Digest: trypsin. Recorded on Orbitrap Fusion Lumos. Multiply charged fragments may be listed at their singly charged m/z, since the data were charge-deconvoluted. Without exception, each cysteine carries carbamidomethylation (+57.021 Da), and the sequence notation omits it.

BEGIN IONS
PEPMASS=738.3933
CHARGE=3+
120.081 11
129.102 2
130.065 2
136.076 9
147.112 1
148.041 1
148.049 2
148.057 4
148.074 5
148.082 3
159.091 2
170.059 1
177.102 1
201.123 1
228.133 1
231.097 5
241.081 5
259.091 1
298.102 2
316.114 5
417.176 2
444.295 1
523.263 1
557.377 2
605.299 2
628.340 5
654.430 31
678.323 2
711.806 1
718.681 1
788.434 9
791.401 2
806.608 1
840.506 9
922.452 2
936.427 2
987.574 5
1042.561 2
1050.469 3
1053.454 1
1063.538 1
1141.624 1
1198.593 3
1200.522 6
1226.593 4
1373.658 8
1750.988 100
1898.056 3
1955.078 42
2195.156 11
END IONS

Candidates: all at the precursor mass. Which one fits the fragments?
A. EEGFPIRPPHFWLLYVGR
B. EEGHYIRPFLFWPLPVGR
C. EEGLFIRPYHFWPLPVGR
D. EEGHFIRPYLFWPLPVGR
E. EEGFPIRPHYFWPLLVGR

Answer: E
Matched b and y ions: 6 for A, 5 for B, 5 for C, 5 for D and 14 for E.

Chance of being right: 99%
What each peak is:
  120.08 imm F
  136.08 imm Y
  159.09 imm W
  231.10 a2
  241.08 b2-H2O
  259.09 b2
  298.10 b3-H2O
  316.11 b3
  444.30 y4
  523.26 b9-H2O^2
  557.38 y5
  654.43 y6
  678.32 b11-H2O^2
  840.51 y7
  987.57 y8
  1042.56 y17^2
  1063.54 b9
  1198.59 a10
  1226.59 b10
  1373.66 b11
  1750.99 y14
  1898.06 y15
  1955.08 y16